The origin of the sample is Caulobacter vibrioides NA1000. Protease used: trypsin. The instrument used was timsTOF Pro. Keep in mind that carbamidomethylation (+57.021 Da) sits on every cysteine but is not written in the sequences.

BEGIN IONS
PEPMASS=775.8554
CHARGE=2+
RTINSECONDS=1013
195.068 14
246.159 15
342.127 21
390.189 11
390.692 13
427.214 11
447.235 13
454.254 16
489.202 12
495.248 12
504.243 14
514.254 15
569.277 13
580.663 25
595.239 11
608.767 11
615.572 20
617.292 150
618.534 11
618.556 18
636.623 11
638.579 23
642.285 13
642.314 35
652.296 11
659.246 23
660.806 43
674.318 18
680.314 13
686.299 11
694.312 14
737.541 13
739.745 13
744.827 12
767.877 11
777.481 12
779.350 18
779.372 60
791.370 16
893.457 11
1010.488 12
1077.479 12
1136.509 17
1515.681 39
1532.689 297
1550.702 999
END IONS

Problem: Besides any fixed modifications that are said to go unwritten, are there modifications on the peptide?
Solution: Nope.

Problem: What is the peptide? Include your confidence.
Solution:
- ETSPEDIHGMHAAR	firm, 99%

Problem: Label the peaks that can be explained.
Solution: y2 = 246.159 | y7 2+ = 390.189 | y4 = 454.254 | y9-H2O 2+ = 495.248 | y9 2+ = 504.243 | y11 2+ = 617.292 | y6 = 642.314 | y12-NH3 2+ = 652.296 | b6 = 659.246 | y12 2+ = 660.806 | y7 = 779.372 | y10 = 1136.509 | p = 1550.702

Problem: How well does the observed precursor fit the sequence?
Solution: Calculated m/z 775.8544 implies an error of +1.2 ppm.

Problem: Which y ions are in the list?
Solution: y2, y4, y6, y7, y9, y10, y11 and y12.

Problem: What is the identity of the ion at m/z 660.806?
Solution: The ion at m/z 660.806 is y12 2+, corresponding to the last 12 residues (SPEDIHGMHAAR), charge 2+.